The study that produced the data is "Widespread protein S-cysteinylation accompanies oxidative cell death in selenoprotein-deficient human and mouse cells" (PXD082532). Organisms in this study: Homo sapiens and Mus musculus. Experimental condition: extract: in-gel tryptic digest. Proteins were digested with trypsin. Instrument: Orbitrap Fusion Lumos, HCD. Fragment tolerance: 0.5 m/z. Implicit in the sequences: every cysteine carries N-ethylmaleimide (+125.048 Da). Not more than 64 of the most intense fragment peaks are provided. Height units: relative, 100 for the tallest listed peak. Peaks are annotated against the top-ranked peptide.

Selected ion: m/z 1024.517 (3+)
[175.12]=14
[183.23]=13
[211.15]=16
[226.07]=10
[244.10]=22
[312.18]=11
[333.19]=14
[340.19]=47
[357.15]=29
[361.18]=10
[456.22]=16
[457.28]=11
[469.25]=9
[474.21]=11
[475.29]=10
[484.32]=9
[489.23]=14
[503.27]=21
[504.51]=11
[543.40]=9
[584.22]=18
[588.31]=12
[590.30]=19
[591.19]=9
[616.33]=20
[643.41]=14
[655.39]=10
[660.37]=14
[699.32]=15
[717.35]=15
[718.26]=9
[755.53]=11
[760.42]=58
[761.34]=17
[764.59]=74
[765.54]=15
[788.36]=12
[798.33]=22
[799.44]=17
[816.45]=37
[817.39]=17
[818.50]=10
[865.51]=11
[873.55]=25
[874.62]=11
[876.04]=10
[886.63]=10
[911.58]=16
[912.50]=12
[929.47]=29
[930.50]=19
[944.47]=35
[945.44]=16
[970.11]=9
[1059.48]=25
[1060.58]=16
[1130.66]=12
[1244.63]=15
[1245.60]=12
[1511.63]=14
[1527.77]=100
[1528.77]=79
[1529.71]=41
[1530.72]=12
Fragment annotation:
175.12 → y_1
489.23 → y_4
590.30 → y_5
760.42 → y_7
873.55 → y_8
944.47 → y_9
1059.48 → y_10
1130.66 → y_11
1244.63 → y_12
1527.77 → y_15
764.59 → y_15^2
244.10 → b_2
357.15 → b_3
456.22 → b_4
660.37 → b_6
717.35 → b_7
816.45 → b_8
929.47 → b_9
755.53 → y_15-H2O^2
226.07 → b_2-H2O
340.19 → b_3-NH3
699.32 → b_7-H2O
798.33 → b_8-H2O
788.36 → a_8
591.19 → y_5+i
718.26 → b_7+i
761.34 → y_7+i
817.39 → b_8+i
874.62 → y_8+i
930.50 → b_9+i
945.44 → y_9+i
1060.58 → y_10+i
1245.60 → y_12+i
1528.77 → y_15+i
What it could be:
#1 [+42.0106]-SNLVGM[+15.9949]GVIPLEYLPGENADALGLTGQER (prob. 0.80)